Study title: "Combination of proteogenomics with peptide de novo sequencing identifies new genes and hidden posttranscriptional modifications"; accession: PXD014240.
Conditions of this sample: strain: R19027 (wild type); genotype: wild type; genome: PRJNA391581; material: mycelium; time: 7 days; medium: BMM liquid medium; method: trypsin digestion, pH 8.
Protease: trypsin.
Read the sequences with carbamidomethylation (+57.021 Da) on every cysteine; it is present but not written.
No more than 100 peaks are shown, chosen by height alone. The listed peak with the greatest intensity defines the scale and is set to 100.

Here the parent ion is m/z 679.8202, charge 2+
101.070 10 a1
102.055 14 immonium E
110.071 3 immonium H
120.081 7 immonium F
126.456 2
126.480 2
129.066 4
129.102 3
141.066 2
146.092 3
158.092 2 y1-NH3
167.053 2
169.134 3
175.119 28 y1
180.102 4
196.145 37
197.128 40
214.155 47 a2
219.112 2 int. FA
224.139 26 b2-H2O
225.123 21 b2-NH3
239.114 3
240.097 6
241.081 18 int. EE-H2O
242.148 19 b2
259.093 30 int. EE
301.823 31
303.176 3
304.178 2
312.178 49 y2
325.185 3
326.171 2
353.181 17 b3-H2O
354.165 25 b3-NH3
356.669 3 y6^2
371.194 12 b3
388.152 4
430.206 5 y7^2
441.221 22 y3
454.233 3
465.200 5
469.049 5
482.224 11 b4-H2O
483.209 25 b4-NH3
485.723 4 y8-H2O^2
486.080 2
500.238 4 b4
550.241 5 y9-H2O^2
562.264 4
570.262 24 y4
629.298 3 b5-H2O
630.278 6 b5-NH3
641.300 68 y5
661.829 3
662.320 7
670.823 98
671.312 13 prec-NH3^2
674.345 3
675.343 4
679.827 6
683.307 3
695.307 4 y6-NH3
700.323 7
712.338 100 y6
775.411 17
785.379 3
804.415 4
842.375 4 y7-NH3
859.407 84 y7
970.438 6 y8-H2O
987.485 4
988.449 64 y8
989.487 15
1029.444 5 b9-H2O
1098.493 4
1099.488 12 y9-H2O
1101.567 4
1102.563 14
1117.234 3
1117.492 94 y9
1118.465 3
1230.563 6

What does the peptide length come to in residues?
A total of 11 residues.

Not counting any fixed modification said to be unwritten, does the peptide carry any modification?
No.

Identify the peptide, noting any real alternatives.
  QLEEFAAEEHR (prob. 99%)